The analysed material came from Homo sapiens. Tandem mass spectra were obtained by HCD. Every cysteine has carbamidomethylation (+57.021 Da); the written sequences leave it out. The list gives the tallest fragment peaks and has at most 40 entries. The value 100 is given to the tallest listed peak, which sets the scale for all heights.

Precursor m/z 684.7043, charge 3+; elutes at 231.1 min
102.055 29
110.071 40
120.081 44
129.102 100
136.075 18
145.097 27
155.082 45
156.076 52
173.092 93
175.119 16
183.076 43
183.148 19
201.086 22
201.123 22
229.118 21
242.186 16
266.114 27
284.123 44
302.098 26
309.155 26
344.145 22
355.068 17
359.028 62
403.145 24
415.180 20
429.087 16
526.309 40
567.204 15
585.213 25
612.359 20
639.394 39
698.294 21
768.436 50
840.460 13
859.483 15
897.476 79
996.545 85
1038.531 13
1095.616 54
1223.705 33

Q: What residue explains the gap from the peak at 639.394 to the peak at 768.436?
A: Spacing 129.042 -> glutamate (E), residue mass 129.043.

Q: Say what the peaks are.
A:
a2 173.092
y8 996.545
y7 897.476
y9 1095.616
y1 156.076
y6 768.436
b3-H2O 284.123
b2-H2O 183.076
immonium H 110.071
y4 526.309
y5 639.394
y10 1223.705
a1 102.055
internal ADD 302.098
b6-H2O 585.213
internal TADD 403.145
b2 201.086
internal DDL 344.145
internal DL-CO 201.123
b7-H2O 698.294
internal DL 229.118
internal ADDL 415.180
y10++ 612.359
internal IK 242.186
y14++ 840.460

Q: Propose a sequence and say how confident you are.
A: EATADDLIKVVEELTRIH - 0.99

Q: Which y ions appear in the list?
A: y1, y4, y5, y6, y7, y8, y9, y10 and y14.

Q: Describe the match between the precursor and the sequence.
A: By calculation the m/z is 684.7039, which means an error of +0.6 ppm.

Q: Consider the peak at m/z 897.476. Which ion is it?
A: At m/z 897.476 the ion is y7, which denotes the last 7 residues (EELTRIH), charge 1+.

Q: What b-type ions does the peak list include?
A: b2.